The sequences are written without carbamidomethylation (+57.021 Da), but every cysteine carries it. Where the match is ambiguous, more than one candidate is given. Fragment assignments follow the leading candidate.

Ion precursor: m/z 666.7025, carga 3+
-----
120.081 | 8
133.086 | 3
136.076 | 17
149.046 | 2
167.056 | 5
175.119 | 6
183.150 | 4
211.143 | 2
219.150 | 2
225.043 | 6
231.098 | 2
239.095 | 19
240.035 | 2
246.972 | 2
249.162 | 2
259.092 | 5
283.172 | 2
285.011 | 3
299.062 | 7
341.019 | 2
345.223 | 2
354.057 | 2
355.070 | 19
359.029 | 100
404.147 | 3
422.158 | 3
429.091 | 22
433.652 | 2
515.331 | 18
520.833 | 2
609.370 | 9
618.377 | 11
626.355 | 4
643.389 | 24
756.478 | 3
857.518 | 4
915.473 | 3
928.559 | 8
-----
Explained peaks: 643.389 is y6, 515.331 is y5, 136.076 is imm Y, 618.377 is y12^2, 609.370 is y12-H2O^2, 928.559 is y9, 175.119 is y1, 259.092 is b2, 857.518 is y8, 626.355 is y6-NH3, 756.478 is y7, 404.147 is b3-H2O, 422.158 is b3, 231.098 is a2, 345.223 is y3
Peptide matches:
1. EEYILDPPLATLQGLAVR (confident)
Modifications: none; Monoisotopic mass: 1997.0833 Da; Precursor mass error: +1.2 ppm; Bonds covered: 10 of 17; Protein match: Nucleoporin, putative (Tb11.03.0140, Q387F2); Location: 712-729; Measured neutral mass: 1997.086 Da; Order not shown by the fragments: I4-D6, P7-L9, G14-L15, A16-V17

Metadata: This sample is of Trypanosoma brucei origin. Sample details: material: cells; time: bloodstream form. Protein cleavage by trypsin. The mass spectrometer used for acquisition was Q Exactive. Fragment m/z values are singly charged equivalents where a charge could be assigned, and as recorded otherwise.